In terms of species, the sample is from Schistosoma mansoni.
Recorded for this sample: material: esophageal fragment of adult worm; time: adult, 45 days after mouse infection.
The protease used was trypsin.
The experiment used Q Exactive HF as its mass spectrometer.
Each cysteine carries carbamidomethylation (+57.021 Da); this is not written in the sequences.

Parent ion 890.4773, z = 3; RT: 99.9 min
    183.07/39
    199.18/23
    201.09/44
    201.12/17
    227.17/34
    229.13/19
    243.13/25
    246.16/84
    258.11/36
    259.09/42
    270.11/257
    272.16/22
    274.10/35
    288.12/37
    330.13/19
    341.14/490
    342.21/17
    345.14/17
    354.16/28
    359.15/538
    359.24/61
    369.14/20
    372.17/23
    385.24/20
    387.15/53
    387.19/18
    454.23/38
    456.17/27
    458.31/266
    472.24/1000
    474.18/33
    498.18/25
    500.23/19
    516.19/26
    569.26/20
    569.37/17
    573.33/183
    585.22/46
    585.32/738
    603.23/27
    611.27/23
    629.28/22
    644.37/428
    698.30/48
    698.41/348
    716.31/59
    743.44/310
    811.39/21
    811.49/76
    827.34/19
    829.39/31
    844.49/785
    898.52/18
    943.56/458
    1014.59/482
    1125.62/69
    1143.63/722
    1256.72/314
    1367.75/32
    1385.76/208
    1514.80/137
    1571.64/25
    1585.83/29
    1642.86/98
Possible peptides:
- [+42.0106]-SASALLILSEGAEEIEAVTVADVLAR	99%
Molecular formula: C116H197N29O42 | Monoisotopic mass: 2668.4171 Da | Explained intensity: 94% | Stretches of unproven order: S1-A2, A25-R26
Peak assignments: 183.07 [b2-H2O] | 199.18 [internal LL-CO] | 201.09 [b2] | 201.12 [internal LS] | 227.17 [internal LL] | 229.13 [y2-NH3] | 243.13 [internal EI] | 246.16 [y2] | 258.11 [internal EGA] | 259.09 [internal EE] | 270.11 [b3-H2O] | 272.16 [internal SAL] | 274.10 [internal SEG] | 288.12 [b3] | 330.13 [internal AEE] | 341.14 [b4-H2O] | 342.21 [y3-NH3] | 345.14 [internal SEGA] | 354.16 [internal EEI-H2O] | 359.15 [b4] | 359.24 [y3] | 372.17 [internal EEI] | 385.24 [internal SALL] | 387.15 [internal EGAE] | 387.19 [internal LSEG] | 454.23 [b5-H2O] | 458.31 [y4] | 472.24 [b5] | 573.33 [y5] | 585.32 [b6] | 644.37 [y6] | 698.41 [b7] | 743.44 [y7] | 811.49 [b8] | 844.49 [y8] | 898.52 [b9] | 943.56 [y9] | 1014.59 [y10] | 1125.62 [y11-H2O] | 1143.63 [y11] | 1256.72 [y12] | 1367.75 [y13-H2O] | 1385.76 [y13] | 1514.80 [y14] | 1585.83 [y15] | 1642.86 [y16]